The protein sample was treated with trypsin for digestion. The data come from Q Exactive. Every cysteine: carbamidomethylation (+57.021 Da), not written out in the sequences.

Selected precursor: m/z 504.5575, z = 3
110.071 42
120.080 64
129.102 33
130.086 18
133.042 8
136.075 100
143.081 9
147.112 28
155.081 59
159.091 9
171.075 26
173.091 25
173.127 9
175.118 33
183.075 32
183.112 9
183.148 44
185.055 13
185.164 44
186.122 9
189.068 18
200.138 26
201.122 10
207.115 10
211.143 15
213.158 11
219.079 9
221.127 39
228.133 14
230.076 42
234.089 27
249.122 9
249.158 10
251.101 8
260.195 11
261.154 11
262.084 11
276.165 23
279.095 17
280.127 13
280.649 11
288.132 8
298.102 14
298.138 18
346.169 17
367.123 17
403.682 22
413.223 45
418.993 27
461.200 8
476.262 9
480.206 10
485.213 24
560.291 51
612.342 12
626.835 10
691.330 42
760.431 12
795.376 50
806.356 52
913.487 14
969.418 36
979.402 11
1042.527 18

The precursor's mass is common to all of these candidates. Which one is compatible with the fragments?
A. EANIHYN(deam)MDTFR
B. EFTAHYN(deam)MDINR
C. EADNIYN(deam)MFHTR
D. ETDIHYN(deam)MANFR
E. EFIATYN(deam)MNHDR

C, sequence EADNIYN(deam)MFHTR.

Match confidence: 99%
Annotated peaks:
110.071 → H immonium
120.080 → F immonium
136.075 → Y immonium
173.091 → a2+
175.118 → y1+
183.075 → b2-H2O+
200.138 → int. NI-CO
207.115 → y3++
228.133 → int. NI
230.076 → int. DN
251.101 → int. YN(deam)-CO
276.165 → y2+
279.095 → int. YN(deam)
280.649 → y4++
298.102 → b3-H2O+
346.169 → y5++
403.682 → y6++
413.223 → y3+
485.213 → y7++
560.291 → y4+
691.330 → y5+
806.356 → y6+
969.418 → y7+